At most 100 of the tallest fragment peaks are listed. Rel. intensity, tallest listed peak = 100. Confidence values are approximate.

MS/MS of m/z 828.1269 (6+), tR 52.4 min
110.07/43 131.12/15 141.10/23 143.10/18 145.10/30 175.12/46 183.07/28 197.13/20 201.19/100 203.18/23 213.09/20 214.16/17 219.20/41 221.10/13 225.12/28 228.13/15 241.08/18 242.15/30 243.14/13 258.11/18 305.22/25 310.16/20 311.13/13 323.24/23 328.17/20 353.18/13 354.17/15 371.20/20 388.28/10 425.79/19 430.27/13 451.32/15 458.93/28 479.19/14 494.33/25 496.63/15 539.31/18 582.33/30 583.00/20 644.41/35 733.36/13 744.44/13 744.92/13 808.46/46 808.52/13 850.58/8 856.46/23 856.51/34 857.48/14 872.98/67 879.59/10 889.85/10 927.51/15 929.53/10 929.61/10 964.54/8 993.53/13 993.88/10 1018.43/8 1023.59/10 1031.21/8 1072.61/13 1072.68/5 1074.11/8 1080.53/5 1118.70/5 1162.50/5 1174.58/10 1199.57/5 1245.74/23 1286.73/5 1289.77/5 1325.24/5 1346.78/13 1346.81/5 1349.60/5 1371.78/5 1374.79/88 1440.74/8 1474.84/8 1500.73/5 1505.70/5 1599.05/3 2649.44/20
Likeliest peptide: [iTRAQ8plex]-K[iTRAQ8plex]LHEEEIQELQAQIQEQHVQIDVDVSK[iTRAQ8plex]PDLTAALR
Confidence: high
Lower-ranked matches: none
Mods: an iTRAQ 8-plex tag on the N-terminus, an iTRAQ 8-plex tag on K1 and an iTRAQ 8-plex tag on K27; Chemical formula: C196[13C]21H360N59[15N]3O69; Mass error: -0.1 ppm; Explained intensity: 37%; Cleavages seen: 13 of 34; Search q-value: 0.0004; From protein: Vimentin (VIM, P08670); Organism: Homo sapiens; Observed mass: 4962.718 Da; Order not fixed by the main ion series: K1-L2, A12-H18, V19-D29, L30-T31, A32-L34
Fragment ions: 110.07 [imm H], 175.12 [y1], 425.79 [b2 2+], 430.27 [y4], 458.93 [b6 3+], 494.33 [b3 2+], 496.63 [b7 3+], 539.31 [b8 3+], 582.33 [b9 3+], 644.41 [y6], 744.44 [b7 2+], 808.46 [b8 2+], 850.58 [b2], 872.98 [b9 2+], 929.53 [b10 2+], 993.53 [y24 3+], 1072.61 [y17 2+], 1245.74 [b5], 1346.78 [a6], 1374.79 [b6], 2649.44 [y21-NH3]

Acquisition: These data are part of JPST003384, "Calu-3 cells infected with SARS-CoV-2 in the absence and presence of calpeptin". The sample derives from Homo sapiens. Conditions of this sample: strain: Calu-3; material: cells. The protease here was trypsin. Tandem mass spectra were obtained on TripleTOF 5600.